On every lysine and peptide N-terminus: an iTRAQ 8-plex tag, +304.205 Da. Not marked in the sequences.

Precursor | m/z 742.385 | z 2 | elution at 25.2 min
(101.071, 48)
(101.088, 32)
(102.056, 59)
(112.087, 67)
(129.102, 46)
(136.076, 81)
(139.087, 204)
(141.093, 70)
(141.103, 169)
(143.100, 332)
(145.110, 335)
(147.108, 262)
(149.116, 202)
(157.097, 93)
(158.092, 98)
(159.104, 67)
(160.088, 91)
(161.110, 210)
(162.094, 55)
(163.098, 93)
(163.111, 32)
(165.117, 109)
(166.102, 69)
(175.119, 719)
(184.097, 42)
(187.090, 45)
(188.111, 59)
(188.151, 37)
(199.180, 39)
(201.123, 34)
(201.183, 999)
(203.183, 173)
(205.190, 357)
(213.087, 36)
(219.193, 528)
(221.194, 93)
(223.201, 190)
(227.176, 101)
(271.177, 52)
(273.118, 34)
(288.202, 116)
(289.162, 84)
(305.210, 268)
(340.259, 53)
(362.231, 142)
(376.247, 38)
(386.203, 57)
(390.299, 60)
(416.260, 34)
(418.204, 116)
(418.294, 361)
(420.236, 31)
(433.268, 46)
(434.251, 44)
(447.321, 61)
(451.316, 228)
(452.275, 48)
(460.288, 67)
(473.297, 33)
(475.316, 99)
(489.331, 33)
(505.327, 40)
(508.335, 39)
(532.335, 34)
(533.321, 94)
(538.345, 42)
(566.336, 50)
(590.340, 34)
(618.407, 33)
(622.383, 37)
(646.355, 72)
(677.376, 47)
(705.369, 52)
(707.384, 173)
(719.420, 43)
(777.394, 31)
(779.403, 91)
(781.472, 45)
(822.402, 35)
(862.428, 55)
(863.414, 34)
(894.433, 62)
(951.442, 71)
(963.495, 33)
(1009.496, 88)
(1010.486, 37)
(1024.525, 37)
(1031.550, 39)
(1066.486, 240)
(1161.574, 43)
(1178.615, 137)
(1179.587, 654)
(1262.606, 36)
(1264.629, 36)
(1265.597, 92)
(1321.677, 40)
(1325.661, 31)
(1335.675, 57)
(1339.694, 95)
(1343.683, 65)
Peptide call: LGDDSFEQLR 0.99
Theoretical neutral mass: 1482.7621 Da
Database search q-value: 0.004
Source protein: Elongin-B (A0A3Q1GKE3)
Residues the ladder does not order: S5-E7
Peak identities: {"y1": 175.119, "y2": 288.202, "y3": 416.260, "y6": 779.403, "y7": 894.433, "y9": 1066.486, "b1": 418.294, "b2": 475.316, "b3": 590.340, "b4": 705.369, "y1-NH3": 158.092, "y2-NH3": 271.177, "a1": 390.299, "a2": 447.321, "a4": 677.376, "imm. Q": 101.071, "imm. E": 102.056, "imm. R-NH3": 112.087, "tag ion": 305.210}

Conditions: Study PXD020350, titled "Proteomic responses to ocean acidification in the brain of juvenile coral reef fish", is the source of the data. Material from Acanthochromis polyacanthus was analysed. The study examines how elevated CO2 (short-term, long-term developmental and inter-generational exposure) affects the brain proteome of 5-week-old juvenile spiny damselfish whose parents were either behaviourally sensitive or tolerant to elevated CO2. Pools of three brains per treatment and parental phenotype were labelled with iTRAQ 8-plex, giving two experiments (two family lines) each mixing four CO2 treatments for two parental phenotypes. Recorded for this sample: material: whole brain; time: juvenile, 5 weeks old; extract: protein, tryptic peptides, SCX fractionated; mixed channels: control and elevated CO2 (short-term, long-term, inter-generational) for sensitive and tolerant parental phenotypes. Proteolytic enzyme: trypsin. The instrument was Q Exactive HF.